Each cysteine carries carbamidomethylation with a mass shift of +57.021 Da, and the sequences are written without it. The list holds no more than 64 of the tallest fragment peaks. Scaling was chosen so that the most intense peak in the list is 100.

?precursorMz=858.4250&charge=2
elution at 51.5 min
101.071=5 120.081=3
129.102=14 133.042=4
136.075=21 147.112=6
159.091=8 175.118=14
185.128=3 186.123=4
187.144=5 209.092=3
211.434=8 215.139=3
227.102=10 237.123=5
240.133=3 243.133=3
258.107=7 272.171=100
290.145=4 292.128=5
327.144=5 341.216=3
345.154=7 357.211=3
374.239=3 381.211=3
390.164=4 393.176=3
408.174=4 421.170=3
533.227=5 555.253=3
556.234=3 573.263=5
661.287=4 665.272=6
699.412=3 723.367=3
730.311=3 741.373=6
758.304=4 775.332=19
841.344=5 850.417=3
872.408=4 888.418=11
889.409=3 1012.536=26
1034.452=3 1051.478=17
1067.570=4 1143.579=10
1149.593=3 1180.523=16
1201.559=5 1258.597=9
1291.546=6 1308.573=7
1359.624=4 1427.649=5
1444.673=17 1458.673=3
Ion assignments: 175.118 y1 +R, 272.171 y2 +P, 699.412 y6, 1012.536 y9 +PSE, 1143.579 y10 +M, 1258.597 y11 +D, 345.154 b3 +WGT, 573.263 b5 +LD, 1201.559 b11, 1444.673 b13 +KD, 327.144 b3-H2O, 555.253 b5-H2O, 1427.649 b13-NH3, 185.128 internal-AL, 187.144 internal-TL-CO, 215.139 internal-TL, 357.211 internal-LKD, 159.091 immonium W
Sequence: WGTLDMPSEALKDPR
Assignment confidence: 0.99
Mods: none
Intensity explained: 46%
Source protein: Anoctamin (LOC116299980, A0A6P8I7M1)
Stretches of unproven order: W1-T3, P7-E9, A10-L11, K12-D13

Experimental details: The biological source of the sample is Actinia fragacea. Conditions of this sample: material: nematocysts; extract: SDT buffer protein extract, trypsin digest. Protease: trypsin. Spectra were acquired on Q Exactive HF.